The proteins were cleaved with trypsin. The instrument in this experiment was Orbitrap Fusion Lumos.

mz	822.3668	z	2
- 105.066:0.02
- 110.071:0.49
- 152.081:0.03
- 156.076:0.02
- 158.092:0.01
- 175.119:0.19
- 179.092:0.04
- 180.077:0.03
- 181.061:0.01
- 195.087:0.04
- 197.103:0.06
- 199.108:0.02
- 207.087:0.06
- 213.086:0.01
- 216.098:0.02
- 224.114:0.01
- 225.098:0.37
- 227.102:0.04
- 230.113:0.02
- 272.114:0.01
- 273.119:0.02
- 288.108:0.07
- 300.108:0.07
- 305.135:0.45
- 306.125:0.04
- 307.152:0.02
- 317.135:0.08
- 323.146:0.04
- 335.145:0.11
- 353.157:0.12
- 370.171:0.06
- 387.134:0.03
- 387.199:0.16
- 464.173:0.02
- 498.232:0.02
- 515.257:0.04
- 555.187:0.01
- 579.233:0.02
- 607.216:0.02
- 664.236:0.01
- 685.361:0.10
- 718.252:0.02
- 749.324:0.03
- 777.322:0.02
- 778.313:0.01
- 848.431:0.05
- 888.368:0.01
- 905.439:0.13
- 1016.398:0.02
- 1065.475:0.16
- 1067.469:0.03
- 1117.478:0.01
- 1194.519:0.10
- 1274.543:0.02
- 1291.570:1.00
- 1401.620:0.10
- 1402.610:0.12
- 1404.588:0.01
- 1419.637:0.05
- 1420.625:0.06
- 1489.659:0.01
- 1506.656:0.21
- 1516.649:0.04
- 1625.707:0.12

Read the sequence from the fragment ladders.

The uncharged mass of the precursor at m/z 822.3668 (2+) is 1642.719 Da.

Reading the y ions from the C-terminus, with water plus a proton (19.018) as the start:
y1 175.119: +156.101 = R
y3 387.199: +212.080 = a gap, perhaps D + P
y4 515.257: +128.058 = Q
y6 685.361: +170.104 = a gap, perhaps A + V, or G + L/I
y7 848.431: +163.070 = Y
y8 905.439: +57.008 = G
y9 1065.475: +160.036 = C(+57.02)
y10 1194.519: +129.044 = E
y11 1291.570: +97.051 = P
y12 1419.637: +128.067 = Q
y13 1506.656: +87.019 = S
Step from the last y ion to MH+: 137.07 = H

Stepping through the b ions from the N-terminus, beginning from a proton (1.007):
b2 225.098: +224.091 = a gap, perhaps H + S
b3 353.157: +128.059 = Q
b ion 1016.398: +663.241 = unidentified residues

Between the cleavages of b 1016.398 and y 685.361, by the precursor mass: 57.03 = G
Between the cleavages of b 1016.398 and y 515.257, by the precursor mass: 113.08 = L/I

Combined: HSQPEC(+57.02)GYGLQ[212.080]R. These steps give only the mass of each gap. Read L as L or I.

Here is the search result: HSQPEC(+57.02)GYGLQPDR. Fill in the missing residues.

212.080 Da is PD, whose residues add up to 212.080.
Its calculated mass is 1642.716 Da, and the precursor gives 1642.719.

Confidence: 99%
Peak labels: 175.119 y1 | 387.199 y3 | 515.257 y4 | 685.361 y6 | 848.431 y7 | 905.439 y8 | 1065.475 y9 | 1194.519 y10 | 1291.570 y11 | 1419.637 y12 | 1506.656 y13 | 225.098 b2 | 353.157 b3 | 1016.398 b9 | 158.092 y1-NH3 | 273.119 y2-NH3 | 370.171 y3-NH3 | 498.232 y4-NH3 | 1274.543 y11-NH3 | 1401.620 y12-H2O | 1402.610 y12-NH3 | 207.087 b2-H2O | 335.145 b3-H2O | 197.103 a2 | 199.108 int PE-CO | 213.086 int PD | 216.098 int SQ | 227.102 int PE | 387.134 int PEC(+57.02) | 607.216 int PEC(+57.02)GY | 664.236 int PEC(+57.02)GYG | 110.071 imm. H